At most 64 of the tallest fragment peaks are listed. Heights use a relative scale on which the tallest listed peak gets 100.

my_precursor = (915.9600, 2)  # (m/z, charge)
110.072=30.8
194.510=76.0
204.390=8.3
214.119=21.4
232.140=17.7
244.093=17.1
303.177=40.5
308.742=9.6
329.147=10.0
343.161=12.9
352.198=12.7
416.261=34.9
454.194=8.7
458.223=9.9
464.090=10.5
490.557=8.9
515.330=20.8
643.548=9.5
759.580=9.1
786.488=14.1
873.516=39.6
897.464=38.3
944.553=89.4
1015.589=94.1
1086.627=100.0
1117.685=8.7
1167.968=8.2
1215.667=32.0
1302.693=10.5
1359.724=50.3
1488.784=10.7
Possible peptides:
1) VNEEGSEAAASTAVVIAGR 0.99
Error: -3.5 ppm
Backbone bonds with an ion: 14 of 18
Protein match: Antithrombin-III (SERPINC1, P01008)
Species: Homo sapiens
Observed mass: 1829.905 Da
Order not fixed by the main ion series: V1-N2, T12-V14, G18-R19
Annotation:
- 1086.627: y12
- 1015.589: y11
- 944.553: y10
- 1359.724: y15
- 303.177: y3
- 873.516: y9
- 416.261: y4
- 1215.667: y13
- 214.119: b2
- 515.330: y5
- 232.140: y2
- 244.093: NE internal
- 786.488: y8
- 343.161: b3
- 1302.693: y14
- 454.194: b4-H2O

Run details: Sample from Homo sapiens. The sample: extract: depleted plasma, basic reversed-phase peptide fraction; fraction: 4. Which fragmentation method? HCD.